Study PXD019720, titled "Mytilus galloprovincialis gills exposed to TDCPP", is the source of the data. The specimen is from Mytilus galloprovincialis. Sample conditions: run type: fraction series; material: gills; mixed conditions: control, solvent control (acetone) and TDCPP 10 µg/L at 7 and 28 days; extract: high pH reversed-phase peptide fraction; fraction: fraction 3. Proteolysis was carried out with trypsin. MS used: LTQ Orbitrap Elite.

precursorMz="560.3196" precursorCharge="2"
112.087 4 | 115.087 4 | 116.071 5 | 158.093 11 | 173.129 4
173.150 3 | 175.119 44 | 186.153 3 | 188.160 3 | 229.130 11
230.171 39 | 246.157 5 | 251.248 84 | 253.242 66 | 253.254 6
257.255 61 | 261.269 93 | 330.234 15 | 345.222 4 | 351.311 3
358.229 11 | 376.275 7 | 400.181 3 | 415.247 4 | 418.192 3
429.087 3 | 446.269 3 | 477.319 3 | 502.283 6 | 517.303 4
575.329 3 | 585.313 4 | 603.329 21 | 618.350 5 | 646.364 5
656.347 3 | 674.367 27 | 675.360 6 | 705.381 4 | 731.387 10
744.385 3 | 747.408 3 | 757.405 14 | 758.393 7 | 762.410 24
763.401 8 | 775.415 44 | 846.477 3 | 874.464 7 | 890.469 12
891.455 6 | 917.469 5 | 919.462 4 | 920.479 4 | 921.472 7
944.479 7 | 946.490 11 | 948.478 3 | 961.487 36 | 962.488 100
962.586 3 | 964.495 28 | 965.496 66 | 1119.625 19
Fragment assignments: 112.087 [immonium R-NH3], 158.093 [y1-NH3], 175.119 [y1], 229.130 [y2-NH3], 230.171 [tag ion], 246.157 [y2], 330.234 [a1], 345.222 [y3], 358.229 [b1], 415.247 [b2], 446.269 [y4], 502.283 [b3], 517.303 [y5], 585.313 [b4-H2O], 603.329 [b4], 618.350 [y6], 656.347 [b5-H2O], 674.367 [b5], 705.381 [y7], 744.385 [y8-H2O], 757.405 [b6-H2O], 758.393 [b6-NH3], 762.410 [y8], 775.415 [b6], 1119.625 [precursor]
Suggested sequence: [TMT6plex]-QGSTATVAR
P(correct): 0.99
Mods: a TMT 6/10/11-plex tag on the N-terminus
Mass error: -0.0 ppm
Matched intensity: 33%
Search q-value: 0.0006
Protein: Heterogeneous nuclear ribonucleoprotein R (MGAL_10B033442, A0A8B6EPK5)
Position in protein: 105-113
Species: Mytilus galloprovincialis
Observed mass: 1118.625 Da
Residues whose order the peaks leave open: none